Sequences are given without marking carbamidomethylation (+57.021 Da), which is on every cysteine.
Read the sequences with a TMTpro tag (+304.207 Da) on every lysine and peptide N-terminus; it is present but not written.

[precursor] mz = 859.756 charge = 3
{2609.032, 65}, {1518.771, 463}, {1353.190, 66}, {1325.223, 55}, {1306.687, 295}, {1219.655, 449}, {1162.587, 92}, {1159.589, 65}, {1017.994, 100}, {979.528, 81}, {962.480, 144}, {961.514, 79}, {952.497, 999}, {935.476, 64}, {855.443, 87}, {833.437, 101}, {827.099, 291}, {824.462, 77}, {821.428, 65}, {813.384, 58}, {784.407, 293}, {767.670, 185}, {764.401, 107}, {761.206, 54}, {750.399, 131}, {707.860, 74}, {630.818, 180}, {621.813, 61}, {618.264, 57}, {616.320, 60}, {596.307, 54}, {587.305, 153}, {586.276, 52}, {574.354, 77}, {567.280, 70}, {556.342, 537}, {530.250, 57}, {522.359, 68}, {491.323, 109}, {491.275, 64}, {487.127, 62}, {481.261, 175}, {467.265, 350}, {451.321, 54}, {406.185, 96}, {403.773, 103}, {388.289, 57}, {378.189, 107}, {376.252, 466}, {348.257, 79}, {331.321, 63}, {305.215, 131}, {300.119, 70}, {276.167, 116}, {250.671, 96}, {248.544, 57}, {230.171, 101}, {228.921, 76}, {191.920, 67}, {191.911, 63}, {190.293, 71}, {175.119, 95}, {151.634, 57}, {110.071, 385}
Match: APT[Phospho]PGGGHPDSPGLPAPAGQQQR
Assignment confidence: 99%
Modifications: phosphorylation on T3
Calculated monoisotopic mass: 2576.2458 Da
Matched intensity: 66%
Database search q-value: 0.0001
Source protein: Amyloid-beta A4 precursor protein-binding family A member 1 (Apba1, B2RUJ5)
Protein positions: 307-329
Species: Mus musculus
Neutral mass: 2576.246 Da
Peak assignments: 175.119: y1; 616.320: y5; 784.407: y7; 855.443: y8; 952.497: y9; 1219.655: y12; 1306.687: y13; 1518.771: y15; 962.480: y20++; 376.252: b1; 530.250: b8++; 813.384: b14++; 935.476: y9-NH3; 556.342: b3-H3PO4; 824.462: b7-H3PO4; 961.514: b8-H3PO4; 481.261: b8-H3PO4++; 587.305: b10-H3PO4++; 630.818: b11-H3PO4++; 707.860: b13-H3PO4++; 764.401: b14-H3PO4++; 348.257: a1; 827.099: p-H3PO4+++; 300.119: internal-PDS; 406.185: internal-PGGGH; 567.280: internal-PDSPGL; 110.071: imm(H); 305.215: whole tag

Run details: organism=Mus musculus. Sample conditions: material: whole brain; time: postnatal day 21; extract: phosphopeptide immunoaffinity enrichment. Proteolysis was carried out with trypsin. Measured on Orbitrap Fusion (HCD).